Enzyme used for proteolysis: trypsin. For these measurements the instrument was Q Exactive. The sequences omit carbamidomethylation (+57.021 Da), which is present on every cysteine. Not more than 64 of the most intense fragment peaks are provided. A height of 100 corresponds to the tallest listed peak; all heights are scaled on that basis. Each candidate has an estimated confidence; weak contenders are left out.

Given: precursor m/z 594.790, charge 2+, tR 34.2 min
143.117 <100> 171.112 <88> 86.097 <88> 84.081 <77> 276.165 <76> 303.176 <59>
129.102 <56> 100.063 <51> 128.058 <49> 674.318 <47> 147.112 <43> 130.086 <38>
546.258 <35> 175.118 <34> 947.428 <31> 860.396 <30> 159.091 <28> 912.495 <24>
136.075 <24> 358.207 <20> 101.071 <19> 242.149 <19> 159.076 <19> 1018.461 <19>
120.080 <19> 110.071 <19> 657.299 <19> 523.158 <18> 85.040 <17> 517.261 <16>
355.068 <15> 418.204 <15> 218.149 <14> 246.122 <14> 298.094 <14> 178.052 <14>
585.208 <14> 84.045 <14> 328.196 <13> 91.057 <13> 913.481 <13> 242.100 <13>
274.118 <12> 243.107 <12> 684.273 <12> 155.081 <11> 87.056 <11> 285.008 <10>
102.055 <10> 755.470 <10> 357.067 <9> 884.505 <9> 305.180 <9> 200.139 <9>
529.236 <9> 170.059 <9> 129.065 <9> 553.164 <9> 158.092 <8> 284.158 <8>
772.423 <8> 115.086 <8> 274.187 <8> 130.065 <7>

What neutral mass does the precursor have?
1187.565 Da, i.e. (m/z − 1.00728) × 2.

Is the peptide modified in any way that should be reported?
None.

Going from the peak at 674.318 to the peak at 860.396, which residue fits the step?
Spacing 186.078 -> tryptophan (W), residue mass 186.079.

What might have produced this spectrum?
GLASWQQDGAR (0.99)

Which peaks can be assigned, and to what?
84.045: immonium Q-17
86.097: immonium L/I
101.071: immonium Q
129.065: internal GA
143.117: a(2)
158.092: y(1)-17
159.076: internal AS
159.091: immonium W
171.112: b(2)
175.118: y(1)
242.149: b(3)
246.122: internal SW-28
274.118: internal SW
303.176: y(3)
418.204: y(4)
529.236: y(5)-17
546.258: y(5)
674.318: y(6)
860.396: y(7)
947.428: y(8)
1018.461: y(9)

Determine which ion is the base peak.
The peak at m/z 143.117 comes from a(2), that is, the first 2 residues (GL), charge 1+, minus CO.